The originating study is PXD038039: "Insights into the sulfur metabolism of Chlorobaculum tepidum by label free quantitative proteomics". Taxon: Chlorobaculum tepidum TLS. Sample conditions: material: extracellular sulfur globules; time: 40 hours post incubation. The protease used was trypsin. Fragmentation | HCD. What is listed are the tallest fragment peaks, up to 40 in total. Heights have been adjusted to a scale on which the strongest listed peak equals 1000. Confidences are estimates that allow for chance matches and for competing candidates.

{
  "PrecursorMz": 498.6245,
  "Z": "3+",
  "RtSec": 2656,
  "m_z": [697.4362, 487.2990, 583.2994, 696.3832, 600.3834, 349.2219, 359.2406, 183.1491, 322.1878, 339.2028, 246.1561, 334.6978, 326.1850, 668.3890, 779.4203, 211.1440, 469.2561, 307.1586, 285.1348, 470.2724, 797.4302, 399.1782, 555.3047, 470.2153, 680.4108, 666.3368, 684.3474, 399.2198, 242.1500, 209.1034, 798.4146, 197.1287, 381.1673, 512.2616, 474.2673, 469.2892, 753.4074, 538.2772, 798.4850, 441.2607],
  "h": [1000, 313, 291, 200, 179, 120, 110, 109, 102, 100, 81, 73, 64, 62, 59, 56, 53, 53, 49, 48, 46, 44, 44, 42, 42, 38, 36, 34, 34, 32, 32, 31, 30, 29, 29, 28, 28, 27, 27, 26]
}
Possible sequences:
* LAHFNITPLQIAR: 99%
Monoisotopic mass: 1492.8514 Da
Bond coverage: 9 of 12
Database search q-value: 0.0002
Taxon: Chlorobaculum tepidum
Precursor neutral mass: 1492.852 Da
Peak identities: y6 697.4362, y4 487.2990, b5 583.2994, b6 696.3832, y5 600.3834, y6^2+ 349.2219, y3 359.2406, internal PL-CO 183.1491, b3 322.1878, internal PLQ 339.2028, y2 246.1561, a6 668.3890, b7-H2O 779.4203, internal PL 211.1440, b4 469.2561, internal HF 285.1348, y4-NH3 470.2724, b7 797.4302, internal HFN 399.1782, a5 555.3047, internal AHFN 470.2153, y6-NH3 680.4108, b7^2+ 399.2198, internal LQ 242.1500, internal AH 209.1034, internal HFNI 512.2616, y4-H2O 469.2892, y7 798.4850, a4 441.2607